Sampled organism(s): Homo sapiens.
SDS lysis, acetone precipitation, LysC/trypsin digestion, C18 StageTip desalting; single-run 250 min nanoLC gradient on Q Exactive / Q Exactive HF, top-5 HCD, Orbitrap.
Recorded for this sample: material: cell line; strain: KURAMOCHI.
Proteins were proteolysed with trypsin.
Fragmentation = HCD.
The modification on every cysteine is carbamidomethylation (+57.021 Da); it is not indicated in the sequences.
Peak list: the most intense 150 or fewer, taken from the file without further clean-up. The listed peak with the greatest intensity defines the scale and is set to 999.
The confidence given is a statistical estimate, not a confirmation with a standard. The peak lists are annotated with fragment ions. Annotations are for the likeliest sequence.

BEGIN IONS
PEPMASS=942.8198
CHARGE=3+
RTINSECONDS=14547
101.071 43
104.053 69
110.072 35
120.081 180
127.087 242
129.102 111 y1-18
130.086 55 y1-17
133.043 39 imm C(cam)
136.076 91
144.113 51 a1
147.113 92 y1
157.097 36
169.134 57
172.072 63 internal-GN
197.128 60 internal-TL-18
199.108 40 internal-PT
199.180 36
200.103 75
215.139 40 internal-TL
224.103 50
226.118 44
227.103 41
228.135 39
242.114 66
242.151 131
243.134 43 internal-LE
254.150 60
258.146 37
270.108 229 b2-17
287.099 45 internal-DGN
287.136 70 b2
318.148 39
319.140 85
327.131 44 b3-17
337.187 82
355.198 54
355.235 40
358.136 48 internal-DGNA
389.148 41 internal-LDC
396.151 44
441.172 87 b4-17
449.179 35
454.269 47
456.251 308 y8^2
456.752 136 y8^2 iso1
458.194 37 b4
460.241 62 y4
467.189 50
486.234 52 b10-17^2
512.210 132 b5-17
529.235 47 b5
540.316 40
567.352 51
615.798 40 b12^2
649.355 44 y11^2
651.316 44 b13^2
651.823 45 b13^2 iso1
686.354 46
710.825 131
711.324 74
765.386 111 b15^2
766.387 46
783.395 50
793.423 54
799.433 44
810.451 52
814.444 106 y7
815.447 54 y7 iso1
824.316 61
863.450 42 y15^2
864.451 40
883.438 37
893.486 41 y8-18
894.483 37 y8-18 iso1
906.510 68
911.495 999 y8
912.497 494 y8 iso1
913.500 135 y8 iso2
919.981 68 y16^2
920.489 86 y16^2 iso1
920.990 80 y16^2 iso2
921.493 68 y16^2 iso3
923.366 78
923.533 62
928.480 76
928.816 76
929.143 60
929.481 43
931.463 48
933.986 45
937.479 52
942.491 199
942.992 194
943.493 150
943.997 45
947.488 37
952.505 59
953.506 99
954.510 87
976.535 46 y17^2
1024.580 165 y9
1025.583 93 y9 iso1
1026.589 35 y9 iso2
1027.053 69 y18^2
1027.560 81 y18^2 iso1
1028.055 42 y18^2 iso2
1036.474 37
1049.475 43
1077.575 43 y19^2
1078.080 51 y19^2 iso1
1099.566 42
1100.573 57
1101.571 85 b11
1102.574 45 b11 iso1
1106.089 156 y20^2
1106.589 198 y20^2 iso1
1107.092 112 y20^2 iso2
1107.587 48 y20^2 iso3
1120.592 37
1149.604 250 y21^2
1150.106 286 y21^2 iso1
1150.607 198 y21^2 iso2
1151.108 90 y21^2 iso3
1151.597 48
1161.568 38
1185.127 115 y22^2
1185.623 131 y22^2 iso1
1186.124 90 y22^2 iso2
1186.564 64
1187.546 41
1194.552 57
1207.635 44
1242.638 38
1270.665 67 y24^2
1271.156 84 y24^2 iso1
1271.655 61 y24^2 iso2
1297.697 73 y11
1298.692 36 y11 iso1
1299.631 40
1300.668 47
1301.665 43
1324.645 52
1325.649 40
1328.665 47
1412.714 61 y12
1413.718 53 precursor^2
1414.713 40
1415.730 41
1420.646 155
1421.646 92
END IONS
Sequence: [+43.0058]-KDGNASGTTLLEALDCILPPTRPTDK (99%)
Formula: C119H200N34O43S; Monoisotopic mass: 2825.4229 Da; Error: +5.2 ppm; Bond coverage: 18 of 25; Precursor neutral mass: 2825.438 Da